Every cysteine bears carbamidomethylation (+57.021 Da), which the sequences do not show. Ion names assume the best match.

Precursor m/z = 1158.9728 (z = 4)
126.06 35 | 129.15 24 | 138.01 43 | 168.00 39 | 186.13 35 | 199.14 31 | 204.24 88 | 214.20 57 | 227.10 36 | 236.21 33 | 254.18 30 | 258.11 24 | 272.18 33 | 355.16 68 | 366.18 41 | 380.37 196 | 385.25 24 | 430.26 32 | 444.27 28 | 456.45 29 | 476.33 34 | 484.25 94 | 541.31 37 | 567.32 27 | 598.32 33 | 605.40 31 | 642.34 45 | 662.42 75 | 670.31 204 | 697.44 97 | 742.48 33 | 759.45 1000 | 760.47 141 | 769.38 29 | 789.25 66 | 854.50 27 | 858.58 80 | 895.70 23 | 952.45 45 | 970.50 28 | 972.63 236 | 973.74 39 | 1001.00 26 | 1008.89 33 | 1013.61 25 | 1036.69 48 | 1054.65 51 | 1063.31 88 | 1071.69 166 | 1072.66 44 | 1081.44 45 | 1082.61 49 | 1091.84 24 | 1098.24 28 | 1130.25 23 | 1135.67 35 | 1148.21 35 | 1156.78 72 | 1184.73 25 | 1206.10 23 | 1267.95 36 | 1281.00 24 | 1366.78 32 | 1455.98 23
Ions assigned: no ion series assigned
Top hit: unknown
Observed mass: 4631.862 Da

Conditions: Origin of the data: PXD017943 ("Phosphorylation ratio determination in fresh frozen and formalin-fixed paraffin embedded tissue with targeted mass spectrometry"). organism=Homo sapiens. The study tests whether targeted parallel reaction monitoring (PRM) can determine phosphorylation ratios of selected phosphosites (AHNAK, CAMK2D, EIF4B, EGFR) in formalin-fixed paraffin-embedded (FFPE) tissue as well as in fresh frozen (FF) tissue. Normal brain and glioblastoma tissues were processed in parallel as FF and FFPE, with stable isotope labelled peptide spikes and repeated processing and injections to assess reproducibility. Conditions of this sample: material: fresh frozen brain tissue; clinical group: glioblastoma multiforme. Spectra from Orbitrap Fusion Lumos. Fragment m/z values are accurate only to about 0.5.